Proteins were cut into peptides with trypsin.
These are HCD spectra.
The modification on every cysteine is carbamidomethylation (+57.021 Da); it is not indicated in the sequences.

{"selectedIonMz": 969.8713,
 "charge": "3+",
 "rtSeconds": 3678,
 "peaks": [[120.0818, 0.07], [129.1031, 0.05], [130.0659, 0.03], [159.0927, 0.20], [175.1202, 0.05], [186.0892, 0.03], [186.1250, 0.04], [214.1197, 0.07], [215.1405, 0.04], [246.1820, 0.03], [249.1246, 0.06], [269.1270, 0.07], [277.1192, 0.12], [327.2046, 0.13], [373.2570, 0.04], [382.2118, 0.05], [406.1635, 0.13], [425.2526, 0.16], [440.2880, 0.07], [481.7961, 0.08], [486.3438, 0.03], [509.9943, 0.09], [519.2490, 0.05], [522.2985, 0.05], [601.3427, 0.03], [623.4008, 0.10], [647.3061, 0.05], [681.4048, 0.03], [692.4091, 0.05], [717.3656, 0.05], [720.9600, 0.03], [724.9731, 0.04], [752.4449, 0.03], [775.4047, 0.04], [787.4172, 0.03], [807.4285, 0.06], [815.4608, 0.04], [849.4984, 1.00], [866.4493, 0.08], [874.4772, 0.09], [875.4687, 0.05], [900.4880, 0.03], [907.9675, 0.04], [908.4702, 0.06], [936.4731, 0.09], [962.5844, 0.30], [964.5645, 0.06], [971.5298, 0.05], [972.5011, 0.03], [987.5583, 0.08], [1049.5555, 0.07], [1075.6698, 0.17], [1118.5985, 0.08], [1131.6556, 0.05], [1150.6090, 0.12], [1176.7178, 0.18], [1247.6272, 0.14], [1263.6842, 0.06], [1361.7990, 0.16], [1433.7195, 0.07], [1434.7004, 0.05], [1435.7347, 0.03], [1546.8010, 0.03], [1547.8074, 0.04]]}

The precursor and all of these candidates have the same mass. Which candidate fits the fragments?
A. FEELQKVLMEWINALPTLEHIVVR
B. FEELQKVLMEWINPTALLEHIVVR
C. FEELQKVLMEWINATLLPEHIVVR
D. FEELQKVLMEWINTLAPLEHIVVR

C, which is FEELQKVLMEWINATLLPEHIVVR.

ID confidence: 99%
Fragment annotation: {"y1": 175.1202, "y3": 373.2570, "y4": 486.3438, "y5": 623.4008, "y6": 752.4449, "y7": 849.4984, "y7++": 425.2526, "y8": 962.5844, "y8++": 481.7961, "y9": 1075.6698, "y10": 1176.7178, "y12": 1361.7990, "y12++": 681.4048, "b2": 277.1192, "b3": 406.1635, "b4": 519.2490, "b5": 647.3061, "b6": 775.4047, "b7": 874.4772, "b8": 987.5583, "b9": 1118.5985, "b11": 1433.7195, "b11++": 717.3656, "b12": 1546.8010, "b14++": 866.4493, "b15-H2O++": 907.9675, "a2": 249.1246, "int NA": 186.0892, "int TL": 215.1405, "F immonium": 120.0818, "W immonium": 159.0927, "b15-H2O++ M+1": 908.4702, "b12 M+1": 1547.8074}